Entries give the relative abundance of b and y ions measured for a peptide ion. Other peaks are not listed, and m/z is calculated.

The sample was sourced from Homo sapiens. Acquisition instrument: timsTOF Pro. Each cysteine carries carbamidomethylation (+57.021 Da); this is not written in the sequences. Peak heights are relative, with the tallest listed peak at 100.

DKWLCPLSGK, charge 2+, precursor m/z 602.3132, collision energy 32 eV
244.129 47 b2+
291.166 28 y3+
404.250 31 y4+
430.208 64 b3+
501.303 72 y5+
543.293 23 b4+
661.334 100 y6+
703.323 32 b5+
774.418 62 y7+
800.376 14 b6+
913.460 22 b7+
960.497 56 y8+
1000.492 22 b8+
1088.592 14 y9+

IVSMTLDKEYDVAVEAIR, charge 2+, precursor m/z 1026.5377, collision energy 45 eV
359.240 87 y3+
488.283 97 y4+
532.280 100 b5+
645.364 83 b6+
658.388 16 y6+
757.457 59 y7+
760.391 70 b7+
872.484 74 y8+
1017.529 71 b9+
1035.547 60 y9+
1292.684 14 y11+

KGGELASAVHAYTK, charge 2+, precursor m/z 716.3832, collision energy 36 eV
248.160 37 y2+
372.188 42 b4+
411.224 72 y3+
482.261 18 y4+
485.272 32 b5+
556.309 26 b6+
619.320 100 y5+
643.341 83 b7+
714.378 36 b8+
789.425 17 y7+
813.446 24 b9+
876.457 42 y8+
947.495 26 y9+
950.505 40 b10+
1021.543 31 b11+
1060.579 9 y10+
1303.664 27 y13+

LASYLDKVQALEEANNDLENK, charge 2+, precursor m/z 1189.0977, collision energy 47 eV
390.198 74 y3+
435.224 67 b4+
503.282 30 y4+
548.308 26 b5+
618.309 50 y5+
663.335 38 b6+
732.352 48 y6+
791.430 70 b7+
846.395 45 y7+
890.498 76 b8+
917.432 60 y8+
1018.557 40 b9+
1046.475 29 y9+
1089.594 40 b10+
1175.517 30 y10+
1202.678 27 b11+
1288.602 43 y11+
1359.639 100 y12+
1460.763 27 b13+
1487.697 55 y13+
1586.766 49 y14+

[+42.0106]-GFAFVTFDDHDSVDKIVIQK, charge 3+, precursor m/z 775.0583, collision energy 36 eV
247.108 100 b2+
275.171 7 y2+
318.145 78 b3+
364.755 17 y6++
388.255 44 y3+
465.213 53 b4+
487.324 35 y4+
564.282 45 b5+
600.408 34 y5+
641.362 69 y11++
665.329 26 b6+
698.875 19 y12++
728.503 31 y6+
756.389 37 y13++
829.923 47 y14++
843.530 21 y7+
880.447 41 y15++
929.981 45 y16++
942.598 36 y8+
1003.515 43 y17++
1029.630 20 y9+
1039.034 63 y18++

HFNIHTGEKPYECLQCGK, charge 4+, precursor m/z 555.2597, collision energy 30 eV
325.164 100 b5++
364.165 87 y3+
375.688 88 b6++
399.178 68 b3+
468.720 45 b8++
492.223 47 y4+
512.262 98 b4+
529.226 59 y8++
605.308 23 y5+
649.320 39 b5+
727.347 59 b12++
750.368 10 b6+
765.338 49 y6+
807.390 32 b7+
894.381 38 y7+
936.432 51 b8+
1057.444 37 y8+
1064.527 44 b9+
1154.497 43 y9+

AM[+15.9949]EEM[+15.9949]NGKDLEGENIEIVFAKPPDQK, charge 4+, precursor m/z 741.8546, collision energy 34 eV
275.171 52 y2+
348.122 49 b3+
465.756 53 y8++
477.165 45 b4+
487.251 55 y4+
515.290 48 y9++
519.697 51 b9++
571.832 61 y10++
584.304 86 y5+
624.200 40 b5+
636.353 66 y11++
640.760 26 b11++
712.399 62 y6+
749.917 40 y13++
783.436 100 y7+
790.814 43 b14++
795.265 18 b7+
842.949 62 y15++
847.356 38 b15++
907.470 32 y16++
923.360 18 b8+
930.504 40 y8+
1029.573 50 y9+
1127.006 57 b20++
1142.657 26 y10+
1271.699 18 y11+
1280.513 8 b11+

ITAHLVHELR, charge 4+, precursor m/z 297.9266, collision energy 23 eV
277.656 64 y4++
288.203 78 y2+
417.246 100 y3+
452.262 24 y7++
554.305 89 y4+
653.373 70 y5+
766.457 58 y6+

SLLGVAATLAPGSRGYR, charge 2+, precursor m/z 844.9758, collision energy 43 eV
201.123 36 b2+
314.207 25 b3+
371.229 100 b4+
470.297 59 b5+
541.334 26 b6+
695.358 26 y6+
976.532 5 y9+
1219.654 23 y12+
1318.723 29 y13+
1375.744 5 y14+
1488.828 20 y15+

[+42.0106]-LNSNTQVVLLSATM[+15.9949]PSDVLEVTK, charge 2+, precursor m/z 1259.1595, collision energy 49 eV
248.160 52 y2+
347.229 75 y3+
357.177 90 b3+
471.220 55 b4+
476.271 59 y4+
572.267 52 b5+
589.356 85 y5+
688.424 9 y6+
700.326 59 b6+
799.394 86 b7+
803.451 9 y7+
890.483 52 y8+
898.463 53 b8+
987.536 97 y9+
1011.547 100 b9+
1124.631 41 b10+
1134.571 37 y10+
1211.663 18 b11+
1235.619 36 y11+
1306.656 25 y12+
1383.748 23 b13+
1393.688 21 y13+
1506.772 9 y14+
1530.783 23 b14+

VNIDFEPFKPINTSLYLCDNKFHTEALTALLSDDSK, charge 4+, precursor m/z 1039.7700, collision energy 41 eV
234.145 100 y2+
327.203 75 b3+
442.230 58 b4+
464.199 59 y4+
531.787 61 y10++
551.231 11 y5+
589.298 61 b5+
594.308 53 b10++
664.315 70 y6+
718.341 73 b6+
750.881 32 y14++
758.396 51 b13++
777.399 70 y7+
848.436 53 y8+
858.454 64 b15++
939.985 88 b16++
945.484 59 y17++
949.484 14 y9+
996.527 59 b17++
1002.997 72 y18++
1062.568 50 y10+
1076.543 62 b18++
1083.013 72 y19++
1133.605 89 y11+
1139.555 56 y20++
1221.086 57 y21++
1277.628 86 y22++
1363.695 26 y13+
1515.784 11 b13+

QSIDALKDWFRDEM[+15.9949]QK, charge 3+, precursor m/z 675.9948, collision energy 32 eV
329.182 9 b3+
422.207 57 y3+
444.209 47 b4+
485.227 9 y7++
515.246 9 b5+
551.249 46 y4+
578.266 47 y8++
635.780 70 y9++
666.276 94 y5+
699.827 31 y10++
738.367 94 b12++
756.369 37 y11++
791.888 65 y12++
822.377 43 y6+
849.401 19 y13++
871.452 32 b8+
876.406 79 b14++
905.943 67 y14++
949.459 100 y15++
969.446 64 y7+
1204.600 20 b10+
1270.552 19 y9+

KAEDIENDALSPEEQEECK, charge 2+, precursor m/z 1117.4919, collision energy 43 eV
329.182 87 b3+
436.186 55 y3+
444.209 51 b4+
557.293 29 b5+
565.229 64 y4+
686.336 49 b6+
1048.425 48 y8+
1099.527 100 b10+
1135.457 30 y9+
1186.559 13 b11+

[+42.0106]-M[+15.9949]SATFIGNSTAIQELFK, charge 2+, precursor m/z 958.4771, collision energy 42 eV
277.085 28 b2+
294.181 27 y2+
348.122 45 b3+
407.265 13 y3+
449.170 100 b4+
536.308 24 y4+
596.238 37 b5+
664.366 48 y5+
709.323 21 b6+
766.344 7 b7+
777.451 20 y6+
848.488 29 y7+
880.387 12 b8+
949.535 23 y8+
967.419 8 b9+
1036.567 25 y9+
1068.467 11 b10+
1150.610 9 y10+
1207.632 14 y11+
1252.588 6 b12+
1320.716 10 y12+
1467.784 17 y13+